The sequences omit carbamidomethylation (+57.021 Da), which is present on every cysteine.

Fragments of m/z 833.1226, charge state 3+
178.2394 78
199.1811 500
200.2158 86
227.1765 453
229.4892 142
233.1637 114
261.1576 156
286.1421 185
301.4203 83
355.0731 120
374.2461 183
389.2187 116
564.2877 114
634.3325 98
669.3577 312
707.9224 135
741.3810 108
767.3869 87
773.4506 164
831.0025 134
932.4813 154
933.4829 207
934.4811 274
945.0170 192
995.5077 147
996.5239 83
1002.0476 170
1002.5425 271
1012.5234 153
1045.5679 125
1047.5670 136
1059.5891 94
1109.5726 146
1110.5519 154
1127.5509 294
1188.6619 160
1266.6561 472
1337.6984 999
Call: IIFLQTTTEIPIDGTIYDTSKK
ID confidence: 90%
Not ruled out: none found
Modified residues: none
Formula: C114H185N25O37
Mass error: +3.9 ppm
Intensity explained: 53%
Cleavages seen: 7 of 21
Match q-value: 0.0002
Observed mass: 2496.346 Da
Order taken from the database: L4-E9, P11-I12, G14-I16, Y17-K22
Fragment ions: 199.1811 [a2]; 227.1765 [b2]; 286.1421 [internal IDG]; 374.2461 [b3]; 389.2187 [internal FLQ]; 564.2877 [y10 2+]; 669.3577 [y12 2+]; 741.3810 [y6]; 933.4829 [y17-NH3 2+]; 995.5077 [y9-NH3]; 1012.5234 [y9]; 1047.5670 [b9]; 1110.5519 [y10-NH3]; 1127.5509 [y10]; 1337.6984 [y12]

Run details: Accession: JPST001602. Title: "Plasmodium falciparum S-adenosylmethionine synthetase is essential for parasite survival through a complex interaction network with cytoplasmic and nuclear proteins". Conditions of this sample: organism: Plasmodium falciparum; strain: NF54; extract: streptavidin pull-down of biotinylated proteins; method: nanoLC-MS/MS Orbitrap Exploris 480 DDA positive mode. Proteins were proteolysed with trypsin. Note that fragmentation was by HCD.